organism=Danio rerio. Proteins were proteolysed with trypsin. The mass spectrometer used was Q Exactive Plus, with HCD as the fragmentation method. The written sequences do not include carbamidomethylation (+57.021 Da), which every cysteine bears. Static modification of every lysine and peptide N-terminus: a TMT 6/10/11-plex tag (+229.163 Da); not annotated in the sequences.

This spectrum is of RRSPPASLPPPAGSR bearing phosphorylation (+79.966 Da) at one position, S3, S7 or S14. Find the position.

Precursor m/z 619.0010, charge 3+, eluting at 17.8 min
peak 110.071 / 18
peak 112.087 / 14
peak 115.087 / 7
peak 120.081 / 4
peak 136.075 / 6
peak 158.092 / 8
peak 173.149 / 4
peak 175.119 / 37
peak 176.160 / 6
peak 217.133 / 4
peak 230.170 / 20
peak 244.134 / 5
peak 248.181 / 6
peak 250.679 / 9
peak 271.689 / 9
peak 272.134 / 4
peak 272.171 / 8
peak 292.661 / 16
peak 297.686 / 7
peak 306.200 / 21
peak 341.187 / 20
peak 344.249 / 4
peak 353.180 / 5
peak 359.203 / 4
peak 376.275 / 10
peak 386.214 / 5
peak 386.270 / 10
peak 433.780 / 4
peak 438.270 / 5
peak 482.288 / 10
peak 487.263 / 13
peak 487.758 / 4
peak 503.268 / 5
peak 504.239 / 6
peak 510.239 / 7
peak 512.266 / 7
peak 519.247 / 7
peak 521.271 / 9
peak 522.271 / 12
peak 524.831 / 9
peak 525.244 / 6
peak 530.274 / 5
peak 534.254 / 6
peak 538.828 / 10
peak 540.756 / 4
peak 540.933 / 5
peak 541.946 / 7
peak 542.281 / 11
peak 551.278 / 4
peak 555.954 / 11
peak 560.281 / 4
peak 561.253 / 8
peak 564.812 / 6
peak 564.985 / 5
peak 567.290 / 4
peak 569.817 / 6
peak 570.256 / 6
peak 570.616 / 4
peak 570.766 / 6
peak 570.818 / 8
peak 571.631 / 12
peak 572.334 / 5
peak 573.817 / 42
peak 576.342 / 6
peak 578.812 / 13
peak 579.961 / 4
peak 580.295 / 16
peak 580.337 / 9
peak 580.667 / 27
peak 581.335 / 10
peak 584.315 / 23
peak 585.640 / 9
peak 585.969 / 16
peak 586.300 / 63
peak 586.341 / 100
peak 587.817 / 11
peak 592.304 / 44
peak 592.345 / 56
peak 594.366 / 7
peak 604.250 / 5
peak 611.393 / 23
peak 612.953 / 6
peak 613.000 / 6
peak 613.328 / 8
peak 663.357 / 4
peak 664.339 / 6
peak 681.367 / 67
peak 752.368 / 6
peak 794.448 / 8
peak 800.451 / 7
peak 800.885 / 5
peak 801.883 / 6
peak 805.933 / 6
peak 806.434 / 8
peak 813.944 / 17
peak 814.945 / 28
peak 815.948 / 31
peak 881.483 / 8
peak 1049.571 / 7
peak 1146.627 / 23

S3 accounts for y12(2+) at 573.817, y9 at 881.483 and y12 at 1146.627, which S7 cannot do. For y12(2+) at 573.817, y6 at 584.315 and y7 at 681.367, S3 gives a match and placement on S14 gives none. The peptide is RRS[Phospho]PPASLPPPAGSR, with the modification on S3.

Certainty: near certain, 99%
Explained peaks: imm(R-17) = 112.087, y1-17 = 158.092, y1 = 175.119, whole tag = 230.170, y5(2+) = 244.134, b2(2+) = 271.689, y6(2+) = 292.661, b3-98(2+) = 306.200, y7(2+) = 341.187, int(PPAS) = 353.180, b1 = 386.270, b7-98(2+) = 482.288, y5 = 487.263, b6(2+) = 487.758, b7-18(2+) = 522.271, b8-98(2+) = 538.828, y12-18(2+) = 564.812, y6-17 = 567.290, y12(2+) = 573.817, b8-18(2+) = 578.812, y6 = 584.315, p-98(3+) = 586.341, b8(2+) = 587.817, b3-98 = 611.393, p-18(3+) = 613.000, p-17(3+) = 613.328, y7-18 = 663.357, y7-17 = 664.339, y7 = 681.367, y8 = 794.448, y9 = 881.483, y11 = 1049.571, y12 = 1146.627